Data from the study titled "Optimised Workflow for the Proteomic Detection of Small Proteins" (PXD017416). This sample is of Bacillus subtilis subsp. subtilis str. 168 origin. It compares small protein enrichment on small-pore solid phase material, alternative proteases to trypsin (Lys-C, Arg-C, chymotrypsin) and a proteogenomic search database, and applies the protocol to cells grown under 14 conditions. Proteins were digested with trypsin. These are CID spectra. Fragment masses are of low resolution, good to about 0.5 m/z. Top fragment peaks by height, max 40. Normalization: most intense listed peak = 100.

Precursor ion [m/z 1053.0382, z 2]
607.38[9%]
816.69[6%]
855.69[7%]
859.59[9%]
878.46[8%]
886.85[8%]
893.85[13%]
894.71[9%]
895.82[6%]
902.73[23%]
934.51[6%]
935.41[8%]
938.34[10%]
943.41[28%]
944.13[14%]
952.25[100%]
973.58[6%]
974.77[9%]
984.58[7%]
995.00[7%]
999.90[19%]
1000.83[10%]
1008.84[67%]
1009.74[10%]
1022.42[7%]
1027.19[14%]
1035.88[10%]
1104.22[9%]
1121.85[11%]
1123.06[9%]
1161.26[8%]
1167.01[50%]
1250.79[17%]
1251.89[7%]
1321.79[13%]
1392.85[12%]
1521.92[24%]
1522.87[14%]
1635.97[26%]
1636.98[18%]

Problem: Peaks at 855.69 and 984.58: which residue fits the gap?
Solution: Here the gap is 128.89, a match for glutamate (E) with its residue mass of 129.04.

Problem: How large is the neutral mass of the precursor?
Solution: 2104.062 Da, where the mass equals 2 times (m/z − 1.00728).

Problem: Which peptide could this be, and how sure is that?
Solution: NQLSRFLDFEAAENPAVIA
Posterior probability: 99%

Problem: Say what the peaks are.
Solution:
855.69 y9
859.59 b7
902.73 b16++
952.25 b17++
974.77 b8
984.58 y10
1008.84 b18++
1121.85 b9
1250.79 b10
1251.89 b10 13C
1321.79 b11
1392.85 b12
1521.92 b13
1522.87 b13 13C
1635.97 b14
1636.98 b14 13C

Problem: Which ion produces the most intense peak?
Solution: m/z 952.25 is assigned as b17++, that is, the first 17 residues (NQLSRFLDFEAAENPAV), charge 2+.

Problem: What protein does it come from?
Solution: Tyrosine--tRNA ligase 1 (tyrS1, P22326), residues 104 to 122.

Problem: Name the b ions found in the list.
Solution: b7, b8, b9, b10, b11, b12, b13, b14, b16, b17 and b18.

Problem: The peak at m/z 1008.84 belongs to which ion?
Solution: m/z 1008.84 is labelled b18++, which refers to the first 18 residues (NQLSRFLDFEAAENPAVI), charge 2+.